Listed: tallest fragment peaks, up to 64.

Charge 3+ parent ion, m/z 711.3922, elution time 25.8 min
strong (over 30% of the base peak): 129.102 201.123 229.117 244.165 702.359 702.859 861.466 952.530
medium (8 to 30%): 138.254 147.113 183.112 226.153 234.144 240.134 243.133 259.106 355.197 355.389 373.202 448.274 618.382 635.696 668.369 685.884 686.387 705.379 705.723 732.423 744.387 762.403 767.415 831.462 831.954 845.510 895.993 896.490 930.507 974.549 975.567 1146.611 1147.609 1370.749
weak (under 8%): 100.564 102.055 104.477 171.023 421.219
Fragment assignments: 102.055 -> a1; 129.102 -> y1-H2O; 147.113 -> y1; 201.123 -> a2; 226.153 -> y2-H2O; 229.117 -> b2; 243.133 -> internal LE; 244.165 -> y2; 355.197 -> y3-H2O; 373.202 -> y3; 421.219 -> b7-H2O^2+; 685.884 -> y12^2+; 686.387 -> y12^2+ isotope; 705.379 -> p-H2O^3+; 705.723 -> p-NH3^3+; 732.423 -> y6; 744.387 -> b6-H2O; 762.403 -> b6; 767.415 -> y13^2+; 831.462 -> y14^2+; 861.466 -> y7; 895.993 -> y15^2+; 896.490 -> y15^2+ isotope; 952.530 -> y16^2+; 974.549 -> y8; 1370.749 -> y12
Sequence: EVLEKYPNGKIEFIVEPK (99%)
Calculated mass: 2131.1565 Da
Precursor error: -0.8 ppm
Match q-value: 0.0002
Protein: FAD-dependent oxidoreductase (CPZ25_007860, A0A4P9C973)
Residues whose order the peaks leave open: E1-V2, P7-K10, F13-V15

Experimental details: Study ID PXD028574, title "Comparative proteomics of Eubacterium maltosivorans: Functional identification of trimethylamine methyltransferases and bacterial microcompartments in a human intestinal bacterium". The sample material stems from Eubacterium maltosivorans. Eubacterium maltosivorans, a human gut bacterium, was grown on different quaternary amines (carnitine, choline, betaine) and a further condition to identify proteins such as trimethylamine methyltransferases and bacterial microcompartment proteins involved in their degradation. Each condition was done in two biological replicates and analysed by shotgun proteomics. Recorded for this sample: material: cells; medium: basal medium with 2.5 g/L peptone and 2.5 g/L yeast extract; time: late exponential phase. The digest was prepared with trypsin. Acquired on Orbitrap Exploris 480 with HCD.